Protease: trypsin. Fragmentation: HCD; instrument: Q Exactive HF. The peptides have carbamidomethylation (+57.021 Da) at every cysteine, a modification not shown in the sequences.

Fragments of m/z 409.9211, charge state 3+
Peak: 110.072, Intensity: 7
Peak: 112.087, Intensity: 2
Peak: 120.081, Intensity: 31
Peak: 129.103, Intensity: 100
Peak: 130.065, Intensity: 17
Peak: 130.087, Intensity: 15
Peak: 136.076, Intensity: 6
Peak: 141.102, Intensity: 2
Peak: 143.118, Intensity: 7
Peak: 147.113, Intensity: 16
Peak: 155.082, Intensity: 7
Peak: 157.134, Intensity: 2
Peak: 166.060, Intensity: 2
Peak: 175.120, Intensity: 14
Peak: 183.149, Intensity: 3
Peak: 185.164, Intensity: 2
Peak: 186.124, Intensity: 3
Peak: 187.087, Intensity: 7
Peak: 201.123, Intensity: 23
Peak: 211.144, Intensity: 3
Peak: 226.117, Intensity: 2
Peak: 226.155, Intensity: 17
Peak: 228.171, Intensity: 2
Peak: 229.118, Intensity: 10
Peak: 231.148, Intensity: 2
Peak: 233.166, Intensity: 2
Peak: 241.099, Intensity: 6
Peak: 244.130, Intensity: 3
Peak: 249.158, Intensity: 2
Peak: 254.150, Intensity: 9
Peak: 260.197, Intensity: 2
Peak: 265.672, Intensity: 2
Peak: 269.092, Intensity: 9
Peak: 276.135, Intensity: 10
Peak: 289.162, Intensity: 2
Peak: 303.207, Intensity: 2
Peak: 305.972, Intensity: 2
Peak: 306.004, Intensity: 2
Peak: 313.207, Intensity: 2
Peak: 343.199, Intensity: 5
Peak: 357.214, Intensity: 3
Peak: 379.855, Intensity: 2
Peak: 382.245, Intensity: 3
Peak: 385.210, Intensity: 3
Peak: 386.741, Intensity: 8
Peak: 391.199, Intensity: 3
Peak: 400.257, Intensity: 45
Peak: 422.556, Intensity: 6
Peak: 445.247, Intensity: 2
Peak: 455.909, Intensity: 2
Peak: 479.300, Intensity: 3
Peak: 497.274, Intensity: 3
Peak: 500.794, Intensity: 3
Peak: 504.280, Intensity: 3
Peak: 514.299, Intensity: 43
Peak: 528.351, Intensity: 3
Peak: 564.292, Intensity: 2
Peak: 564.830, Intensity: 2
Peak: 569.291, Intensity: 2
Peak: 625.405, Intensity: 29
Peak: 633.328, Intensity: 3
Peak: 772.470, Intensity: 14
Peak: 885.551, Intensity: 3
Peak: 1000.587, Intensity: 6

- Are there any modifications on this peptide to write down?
  Nope.

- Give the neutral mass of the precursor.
  The calculation (m/z − 1.00728) × 3 returns 1226.741 Da.

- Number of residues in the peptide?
  Residues: 11.

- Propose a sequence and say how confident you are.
  VKDIFPKPGVK
Probability: 99%

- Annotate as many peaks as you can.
  120.081 -> immonium F | 129.103 -> y1-H2O | 130.087 -> y1-NH3 | 147.113 -> y1 | 211.144 -> b2-NH3 | 228.171 -> b2 | 254.150 -> internal PGV | 303.207 -> y3 | 313.207 -> y6++ | 343.199 -> b3 | 357.214 -> internal KDI | 382.245 -> y4-H2O | 386.741 -> y7++ | 400.257 -> y4 | 479.300 -> internal PKPGV | 500.794 -> y9++ | 504.280 -> internal KDIF | 528.351 -> y5 | 625.405 -> y6 | 772.470 -> y7 | 885.551 -> y8 | 1000.587 -> y9

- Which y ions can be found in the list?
  y1, y3, y4, y5, y6, y7, y8 and y9.

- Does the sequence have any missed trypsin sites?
  1 skipped, after K2.

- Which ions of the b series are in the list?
  b2 and b3.

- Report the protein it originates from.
  Stage V sporulation protein D (Sporulation-specific penicillin-binding protein) (spoVD, Q182Z0), residues 636 to 646.